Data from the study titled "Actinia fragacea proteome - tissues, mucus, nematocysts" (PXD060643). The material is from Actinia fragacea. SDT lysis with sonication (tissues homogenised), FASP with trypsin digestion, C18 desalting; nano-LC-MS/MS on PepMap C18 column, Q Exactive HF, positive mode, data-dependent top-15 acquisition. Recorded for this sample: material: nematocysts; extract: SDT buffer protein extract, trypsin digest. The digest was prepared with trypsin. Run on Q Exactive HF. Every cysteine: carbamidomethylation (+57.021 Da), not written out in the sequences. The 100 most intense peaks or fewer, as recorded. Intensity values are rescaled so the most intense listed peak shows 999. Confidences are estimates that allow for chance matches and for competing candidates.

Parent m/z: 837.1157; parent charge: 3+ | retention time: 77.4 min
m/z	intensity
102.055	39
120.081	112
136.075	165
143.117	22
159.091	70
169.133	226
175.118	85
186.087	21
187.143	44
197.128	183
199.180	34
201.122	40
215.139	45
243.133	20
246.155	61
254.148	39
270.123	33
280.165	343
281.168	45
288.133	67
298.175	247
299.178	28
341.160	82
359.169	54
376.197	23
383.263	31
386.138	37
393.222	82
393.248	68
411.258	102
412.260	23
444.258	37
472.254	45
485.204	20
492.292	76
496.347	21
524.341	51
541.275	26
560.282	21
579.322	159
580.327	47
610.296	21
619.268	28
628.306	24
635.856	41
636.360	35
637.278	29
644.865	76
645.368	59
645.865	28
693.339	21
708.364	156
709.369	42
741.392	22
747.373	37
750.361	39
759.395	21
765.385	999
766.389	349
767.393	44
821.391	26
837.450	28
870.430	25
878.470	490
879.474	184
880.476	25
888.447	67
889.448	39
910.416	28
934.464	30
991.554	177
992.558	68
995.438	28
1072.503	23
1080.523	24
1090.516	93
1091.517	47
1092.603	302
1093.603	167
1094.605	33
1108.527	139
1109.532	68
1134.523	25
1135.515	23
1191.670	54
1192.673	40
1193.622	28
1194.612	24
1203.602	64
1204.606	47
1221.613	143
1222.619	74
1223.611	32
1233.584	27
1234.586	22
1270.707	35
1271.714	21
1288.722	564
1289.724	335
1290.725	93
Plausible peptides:
1. WTAISSLEYGIPVTLIGESVFAR (prob. 0.98)
Modifications: none; Theoretical neutral mass: 2508.3264 Da; Precursor error: -0.5 ppm; Matched intensity: 91%; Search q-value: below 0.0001; Protein: 6-phosphogluconate dehydrogenase, decarboxylating (LOC116298045, A0A6P8IBN0); Protein positions: 267-289; Measured neutral mass: 2508.325 Da
Marked peaks:
ion	m/z
imm(E)	102.055
imm(F)	120.081
imm(Y)	136.075
imm(W)	159.091
internal PV-CO	169.133
y1	175.118
internal TL-CO	187.143
internal PV	197.128
internal IS	201.122
internal TL	215.139
internal LE	243.133
y2	246.155
b2-H2O	270.123
internal PVT-H2O	280.165
internal PVT-H2O+i	281.168
b2	288.133
internal PVT	298.175
internal PVT+i	299.178
b3-H2O	341.160
b3	359.169
y3-NH3	376.197
y3	393.222
internal IPVT	411.258
internal IPVT+i	412.260
a4	444.258
b4	472.254
y4	492.292
internal PVTLI	524.341
b5-H2O	541.275
y5	579.322
y5+i	580.327
b6-H2O	628.306
y12-H2O²⁺	635.856
y12-H2O²⁺+i	636.360
y12²⁺	644.865
y12²⁺+i	645.368
y12²⁺+2i	645.865
y6	708.364
y6+i	709.369
b7-H2O	741.392
y7-H2O	747.373
b7	759.395
y7	765.385
y7+i	766.389
y7+2i	767.393
b8-H2O	870.430
y8	878.470
y8+i	879.474
y8+2i	880.476
b8	888.447
b8+i	889.448
y9	991.554
y9+i	992.558
b10-H2O	1090.516
b10-H2O+i	1091.517
y10	1092.603
y10+i	1093.603
y10+2i	1094.605
b10	1108.527
b10+i	1109.532
y11	1191.670
y11+i	1192.673
a11	1193.622
b11-H2O	1203.602
b11-H2O+i	1204.606
b11	1221.613
b11+i	1222.619
b11+2i	1223.611
y12-H2O	1270.707
y12-H2O+i	1271.714
y12	1288.722
y12+i	1289.724
y12+2i	1290.725